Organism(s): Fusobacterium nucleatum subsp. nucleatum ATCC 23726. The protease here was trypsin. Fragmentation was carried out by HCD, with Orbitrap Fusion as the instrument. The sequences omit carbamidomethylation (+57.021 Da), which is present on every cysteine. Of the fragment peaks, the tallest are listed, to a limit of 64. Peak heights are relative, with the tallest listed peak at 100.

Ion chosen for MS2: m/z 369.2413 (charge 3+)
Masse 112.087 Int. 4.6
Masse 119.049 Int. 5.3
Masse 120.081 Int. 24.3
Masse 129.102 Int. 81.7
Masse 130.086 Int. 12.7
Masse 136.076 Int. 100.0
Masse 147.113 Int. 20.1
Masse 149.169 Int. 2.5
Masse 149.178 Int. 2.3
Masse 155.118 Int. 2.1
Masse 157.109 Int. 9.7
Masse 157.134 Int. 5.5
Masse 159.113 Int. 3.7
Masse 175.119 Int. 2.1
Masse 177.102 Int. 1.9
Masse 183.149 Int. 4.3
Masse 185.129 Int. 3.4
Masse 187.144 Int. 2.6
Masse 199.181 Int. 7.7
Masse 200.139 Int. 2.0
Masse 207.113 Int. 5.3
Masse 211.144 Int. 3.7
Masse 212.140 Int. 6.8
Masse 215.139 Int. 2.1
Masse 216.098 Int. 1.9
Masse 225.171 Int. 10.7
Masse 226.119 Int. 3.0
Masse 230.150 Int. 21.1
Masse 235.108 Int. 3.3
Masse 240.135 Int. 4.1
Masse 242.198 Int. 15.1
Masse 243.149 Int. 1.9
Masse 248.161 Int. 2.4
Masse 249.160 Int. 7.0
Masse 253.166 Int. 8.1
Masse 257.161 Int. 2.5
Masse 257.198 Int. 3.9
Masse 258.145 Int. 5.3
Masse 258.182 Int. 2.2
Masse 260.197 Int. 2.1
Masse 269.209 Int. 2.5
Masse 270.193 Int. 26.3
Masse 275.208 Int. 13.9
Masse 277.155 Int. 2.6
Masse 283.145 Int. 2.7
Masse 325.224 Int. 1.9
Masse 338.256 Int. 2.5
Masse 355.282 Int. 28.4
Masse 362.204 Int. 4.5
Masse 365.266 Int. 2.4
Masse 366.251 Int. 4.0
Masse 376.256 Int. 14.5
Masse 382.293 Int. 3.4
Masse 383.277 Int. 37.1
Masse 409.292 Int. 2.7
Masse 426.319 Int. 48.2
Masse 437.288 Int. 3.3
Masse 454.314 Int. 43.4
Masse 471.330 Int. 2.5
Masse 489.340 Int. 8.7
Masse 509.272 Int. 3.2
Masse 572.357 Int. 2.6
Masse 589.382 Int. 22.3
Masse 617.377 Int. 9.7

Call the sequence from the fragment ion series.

The neutral mass is 1104.702 Da for the 3+ precursor at m/z 369.2413.

y series, C-terminal residue first, counted from water plus a proton (19.018):
y1 147.113: +128.095 = K
y2 275.208: +128.095 = K
y3 376.256: +101.048 = T
y4 489.340: +113.084 = L/I
MH+ minus the last y ion: 616.37 = residues not identified by this step

b ions, from the N-terminus, starting at a proton (1.007):
b2 270.193: +269.186 = tentatively L/I + R, order unknown
b3 383.277: +113.084 = L/I
b4 454.314: +71.037 = A
b5 617.377: +163.063 = Y

These steps get as far as <269.186>LAYLTKK, leaving the gaps open. L stands for leucine or isoleucine, which have the same mass.

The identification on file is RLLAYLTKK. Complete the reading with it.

Gap 269.186 -> RL (269.185)
Peptide mass: 1104.702 Da (calculated).

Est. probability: 0.99
Matched peaks:
imm(R-NH3) 112.087
y1-H2O 129.102
y1-NH3 130.086
imm(Y) 136.076
y1 147.113
internal-LA-CO 157.134
internal-LA 185.129
internal-LT-CO 187.144
internal-AY-CO 207.113
internal-TK-H2O 212.140
internal-LT 215.139
internal-TK 230.150
internal-AY 235.108
a2 242.198
internal-YL-CO 249.160
b2-NH3 253.166
y2-H2O 257.198
y2-NH3 258.182
b2 270.193
y2 275.208
internal-YL 277.155
a3 355.282
b3-H2O 365.266
b3-NH3 366.251
y3 376.256
b3 383.277
a4 426.319
b4-NH3 437.288
b4 454.314
y4-H2O 471.330
y4 489.340
a5 589.382
b5 617.377